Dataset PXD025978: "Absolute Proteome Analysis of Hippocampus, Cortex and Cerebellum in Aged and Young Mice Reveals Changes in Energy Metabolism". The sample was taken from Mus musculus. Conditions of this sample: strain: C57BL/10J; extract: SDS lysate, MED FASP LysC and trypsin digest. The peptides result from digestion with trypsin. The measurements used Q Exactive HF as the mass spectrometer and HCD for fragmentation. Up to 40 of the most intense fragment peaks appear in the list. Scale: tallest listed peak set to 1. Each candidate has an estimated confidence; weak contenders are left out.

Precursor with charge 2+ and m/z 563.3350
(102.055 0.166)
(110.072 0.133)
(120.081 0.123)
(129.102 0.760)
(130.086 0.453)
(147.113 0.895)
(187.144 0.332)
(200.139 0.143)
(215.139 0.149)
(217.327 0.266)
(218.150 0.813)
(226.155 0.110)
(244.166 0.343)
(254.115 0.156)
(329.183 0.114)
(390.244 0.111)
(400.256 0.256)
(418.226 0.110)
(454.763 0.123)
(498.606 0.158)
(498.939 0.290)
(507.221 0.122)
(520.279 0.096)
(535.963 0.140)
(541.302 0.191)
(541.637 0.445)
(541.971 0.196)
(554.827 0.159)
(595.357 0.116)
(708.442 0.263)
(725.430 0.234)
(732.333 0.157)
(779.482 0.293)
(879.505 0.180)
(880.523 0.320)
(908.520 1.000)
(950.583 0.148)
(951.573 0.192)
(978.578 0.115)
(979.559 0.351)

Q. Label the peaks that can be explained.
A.
147.113,y1
218.150,y2
418.226,y4
595.357,b5
708.442,b6
779.482,b7
390.244,b7^2+
908.520,b8
454.763,b8^2+
979.559,b9
129.102,y1-18
130.086,y1-17
200.139,y2-18
329.183,y3-18
880.523,a8
554.827,precursor-17^2+
102.055,imm E

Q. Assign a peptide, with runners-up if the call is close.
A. {"PVRELIAEAK": "99%"}

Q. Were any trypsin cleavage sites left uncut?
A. 1, namely after R3.